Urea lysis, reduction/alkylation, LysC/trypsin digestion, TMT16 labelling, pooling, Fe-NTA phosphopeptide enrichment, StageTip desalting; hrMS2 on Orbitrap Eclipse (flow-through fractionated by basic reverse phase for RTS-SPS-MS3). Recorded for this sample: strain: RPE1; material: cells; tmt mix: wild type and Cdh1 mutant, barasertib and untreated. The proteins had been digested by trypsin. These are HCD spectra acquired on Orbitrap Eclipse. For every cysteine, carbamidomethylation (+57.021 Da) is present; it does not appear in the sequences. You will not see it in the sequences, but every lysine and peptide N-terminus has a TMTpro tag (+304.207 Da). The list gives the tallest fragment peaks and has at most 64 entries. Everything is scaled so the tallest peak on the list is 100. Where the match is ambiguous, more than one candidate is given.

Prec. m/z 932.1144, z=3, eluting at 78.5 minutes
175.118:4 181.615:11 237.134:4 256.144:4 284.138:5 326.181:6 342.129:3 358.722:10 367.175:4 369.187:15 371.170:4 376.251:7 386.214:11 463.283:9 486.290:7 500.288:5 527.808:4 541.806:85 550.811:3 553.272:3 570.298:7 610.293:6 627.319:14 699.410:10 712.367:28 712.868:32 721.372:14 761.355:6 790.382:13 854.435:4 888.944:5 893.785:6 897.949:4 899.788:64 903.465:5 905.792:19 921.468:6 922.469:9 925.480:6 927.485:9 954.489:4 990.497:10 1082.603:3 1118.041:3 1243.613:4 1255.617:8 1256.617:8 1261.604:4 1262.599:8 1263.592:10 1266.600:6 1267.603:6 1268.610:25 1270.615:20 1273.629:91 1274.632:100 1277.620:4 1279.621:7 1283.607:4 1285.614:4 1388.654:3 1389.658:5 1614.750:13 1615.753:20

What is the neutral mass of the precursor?
From (m/z − 1.00728) × 3 we get 2793.321 Da.

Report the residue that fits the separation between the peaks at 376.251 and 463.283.
The match is serine (S): gap 87.032, residue mass 87.032.

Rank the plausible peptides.
1. ASPRPWT[Phospho]PEDPWSLYGPSPGGR (99%)

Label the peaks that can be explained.
y1 = 175.118, internal PW-28 = 256.144, internal PW = 284.138, internal PED = 342.129, b4(2+) = 358.722, y4-17 = 369.187, internal PWS = 371.170, b1 = 376.251, y4 = 386.214, b2 = 463.283, b6(2+) = 500.288, b7-98(2+) = 541.806, y6-17 = 553.272, y6 = 570.298, y7-17 = 610.293, y7 = 627.319, b4-17 = 699.410, b10-98(2+) = 712.367, b10-98(2+) 13C = 712.868, b10(2+) = 761.355, y8 = 790.382, y9 = 903.465, y10 = 990.497, b7-98 = 1082.603, y12-18 = 1255.617, y12-18 13C = 1256.617, y12 = 1273.629, y12 13C = 1274.632, y13 = 1388.654, b9-17 = 1389.658, y15 = 1614.750, y15 13C = 1615.753